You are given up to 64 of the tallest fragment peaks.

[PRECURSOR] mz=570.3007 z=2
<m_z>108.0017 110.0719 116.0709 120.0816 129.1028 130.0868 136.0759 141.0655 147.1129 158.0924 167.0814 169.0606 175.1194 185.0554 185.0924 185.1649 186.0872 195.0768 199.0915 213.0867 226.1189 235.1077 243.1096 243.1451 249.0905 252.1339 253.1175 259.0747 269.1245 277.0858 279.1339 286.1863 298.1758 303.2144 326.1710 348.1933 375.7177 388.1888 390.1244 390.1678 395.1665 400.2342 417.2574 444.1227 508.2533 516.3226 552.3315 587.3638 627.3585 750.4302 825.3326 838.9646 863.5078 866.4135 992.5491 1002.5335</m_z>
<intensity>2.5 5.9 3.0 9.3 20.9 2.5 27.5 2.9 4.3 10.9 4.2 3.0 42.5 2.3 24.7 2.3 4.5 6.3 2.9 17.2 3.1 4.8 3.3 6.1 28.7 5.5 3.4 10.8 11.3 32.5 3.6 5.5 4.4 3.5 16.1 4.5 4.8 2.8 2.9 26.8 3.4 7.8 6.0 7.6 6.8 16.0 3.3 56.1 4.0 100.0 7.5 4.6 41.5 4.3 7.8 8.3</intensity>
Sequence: M(ox)ELYAVNKR 99%
Mods: oxidation on M1
Mass error: +5.6 ppm
Explained intensity: 71%
Bond coverage: 8 of 8
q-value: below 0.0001
Measured neutral mass: 1138.587 Da
Stretches of unproven order: none
Matched peaks:
y6	750.4302
y5	587.3638
y1	175.1194
y7	863.5078
b2	277.0858
a2	249.0905
immonium Y	136.0759
b3	390.1678
b2-64	213.0867
b3-64	326.1710
y4	516.3226
y1-17	158.0924
b2-18	259.0747
y3-17	400.2342
y8	992.5491
int(NK)	243.1451
y3	417.2574
y2-17	286.1863
y6^2	375.7177
int(YA)	235.1077
int(LYA)	348.1933
y2	303.2144

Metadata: The sample: material: cell pellet. Digestion was done with trypsin. MS used: Q Exactive.